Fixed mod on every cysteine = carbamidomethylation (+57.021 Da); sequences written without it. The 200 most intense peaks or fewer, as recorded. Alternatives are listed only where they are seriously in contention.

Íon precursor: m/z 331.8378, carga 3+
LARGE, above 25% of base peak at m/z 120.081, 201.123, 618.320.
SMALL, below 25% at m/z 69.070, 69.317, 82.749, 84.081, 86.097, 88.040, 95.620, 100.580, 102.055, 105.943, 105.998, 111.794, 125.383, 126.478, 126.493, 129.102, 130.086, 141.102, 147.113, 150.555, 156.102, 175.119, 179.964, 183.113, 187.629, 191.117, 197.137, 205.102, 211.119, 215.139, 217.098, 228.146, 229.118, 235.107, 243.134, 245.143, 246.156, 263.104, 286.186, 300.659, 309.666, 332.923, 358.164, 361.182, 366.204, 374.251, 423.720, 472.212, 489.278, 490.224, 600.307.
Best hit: FDIEDARK
Posterior probability: 0.99
Monoisotopic mass: 992.4927 Da
Explained intensity: 88%
Cleavages seen: 6 of 7
Protein: S-adenosyl-L-methionine-dependent methyltransferase (SMACR_09871, A0A8S8Z953)
Order taken from the database: A6-R7
Fragment assignments: [(84.08, "Imm-K-NH3"), (86.10, "Imm-L/I"), (88.04, "Imm-D"), (102.06, "Imm-E"), (120.08, "Imm-F"), (129.10, "y1-H2O"), (130.09, "y1-NH3"), (147.11, "y1"), (187.63, "y3^2"), (201.12, "int DI-CO"), (215.14, "int IE-CO"), (228.15, "int AR"), (229.12, "int DI"), (235.11, "a2"), (243.13, "int IE"), (245.14, "y4^2"), (263.10, "b2"), (286.19, "y2-NH3"), (300.66, "y5-H2O^2"), (309.67, "y5^2"), (358.16, "int DIE"), (366.20, "y6^2"), (374.25, "y3"), (423.72, "y7^2"), (472.21, "int EDAR"), (489.28, "y4"), (600.31, "y5-H2O"), (618.32, "y5")]

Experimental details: Organism of origin: Sordaria macrospora. The sample: strain: R19027 (wild type); genotype: wild type; genome: PRJNA391581; material: mycelium; time: 7 days; medium: BMM liquid medium; method: trypsin digestion, pH 8. Proteolysis: trypsin.